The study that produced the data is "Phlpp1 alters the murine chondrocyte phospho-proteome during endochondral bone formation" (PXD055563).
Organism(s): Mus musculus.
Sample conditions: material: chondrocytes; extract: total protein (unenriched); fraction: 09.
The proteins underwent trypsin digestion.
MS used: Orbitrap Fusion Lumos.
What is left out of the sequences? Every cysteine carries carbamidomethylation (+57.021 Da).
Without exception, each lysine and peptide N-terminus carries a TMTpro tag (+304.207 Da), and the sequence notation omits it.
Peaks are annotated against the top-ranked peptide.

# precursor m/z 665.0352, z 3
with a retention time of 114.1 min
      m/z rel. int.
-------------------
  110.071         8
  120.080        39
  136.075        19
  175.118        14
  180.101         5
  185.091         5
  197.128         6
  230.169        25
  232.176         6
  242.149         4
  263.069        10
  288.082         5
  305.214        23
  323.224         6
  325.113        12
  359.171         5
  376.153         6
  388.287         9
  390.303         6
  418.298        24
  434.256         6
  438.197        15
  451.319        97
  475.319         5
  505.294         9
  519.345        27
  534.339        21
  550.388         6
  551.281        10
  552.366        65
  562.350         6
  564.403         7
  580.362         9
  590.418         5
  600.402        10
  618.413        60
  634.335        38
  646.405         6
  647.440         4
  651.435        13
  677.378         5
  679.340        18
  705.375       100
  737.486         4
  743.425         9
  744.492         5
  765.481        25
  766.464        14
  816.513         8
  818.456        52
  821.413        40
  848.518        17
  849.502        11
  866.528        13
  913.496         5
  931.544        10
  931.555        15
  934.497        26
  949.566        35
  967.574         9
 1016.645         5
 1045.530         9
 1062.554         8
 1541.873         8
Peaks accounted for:
120.080 immonium F
175.118 y(1)
288.082 int N[Deamidated]GD
305.214 tag ion
434.256 b(1)
505.294 b(2)
534.339 y(4)
634.335 b(3)
677.378 a(4)
705.375 b(4)
818.456 b(5)
821.413 y(7)
931.544 b(6)
934.497 y(8)
1045.530 y(9)-17
1062.554 y(9)
Sequence: EAEALLQLN[Deamidated]GDFLVR 95%
Elemental formula: C83[13C]7H146N20[15N]2O28
Explained intensity: 36%
Cleavages seen: 10 of 14
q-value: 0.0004
From protein: SHC-transforming protein 1 (Shc1, P98083)
Residues: 493-507
Order not fixed by the main ion series: N9-D11, F12-V14